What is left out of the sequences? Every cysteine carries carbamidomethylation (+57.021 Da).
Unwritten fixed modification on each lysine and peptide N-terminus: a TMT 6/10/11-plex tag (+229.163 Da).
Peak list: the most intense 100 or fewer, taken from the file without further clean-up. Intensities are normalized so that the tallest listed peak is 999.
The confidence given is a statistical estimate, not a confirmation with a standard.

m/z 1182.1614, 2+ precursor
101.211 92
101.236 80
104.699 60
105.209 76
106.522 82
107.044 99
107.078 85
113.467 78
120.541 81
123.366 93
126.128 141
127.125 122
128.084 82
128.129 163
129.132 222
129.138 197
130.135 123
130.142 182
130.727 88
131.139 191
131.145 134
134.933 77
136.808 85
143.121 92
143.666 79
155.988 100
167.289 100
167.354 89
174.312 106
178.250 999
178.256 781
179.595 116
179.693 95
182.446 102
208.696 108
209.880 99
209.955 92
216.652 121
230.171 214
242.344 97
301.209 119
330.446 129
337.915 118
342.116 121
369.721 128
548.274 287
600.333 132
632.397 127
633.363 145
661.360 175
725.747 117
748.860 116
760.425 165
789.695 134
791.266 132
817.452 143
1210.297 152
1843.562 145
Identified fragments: y3 +QQK (632.397); b1 +A (301.209); b3 +SC (548.274); b4 +I (661.360); b5 +V (760.425); b6 +G (817.452); a4 (633.363); tag ion (230.171); tag reporter (126.128); tag reporter (127.125); tag reporter (128.129); tag reporter (129.132); tag reporter (129.138); tag reporter (130.135); tag reporter (130.142); tag reporter (131.139); tag reporter (131.145)
Likeliest peptide: ASCIVGTGVGGVTTLEQQK (probable)
Mods: only the fixed ones
Calculated monoisotopic mass: 2362.2932 Da
Matched intensity: 33%
Bond coverage: 6 of 18
From protein: 3-oxoacyl-[acyl-carrier-protein] synthase 2 (Dhaf_3814, B8FRS0)
Taxon: Desulfitobacterium hafniense
Neutral mass: 2362.308 Da
Order taken from the database: S2-C3, T7-E16, Q17-K19

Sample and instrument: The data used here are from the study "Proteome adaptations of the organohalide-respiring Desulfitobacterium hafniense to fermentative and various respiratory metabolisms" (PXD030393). The sample was taken from Desulfitobacterium hafniense DCB-2. The sample: strain: DCB-2; material: cells; extract: OFF-Gel peptide fraction; fraction: 06. Enzyme used for proteolysis: trypsin. Acquisition details: instrument Orbitrap Fusion Lumos, fragmentation HCD.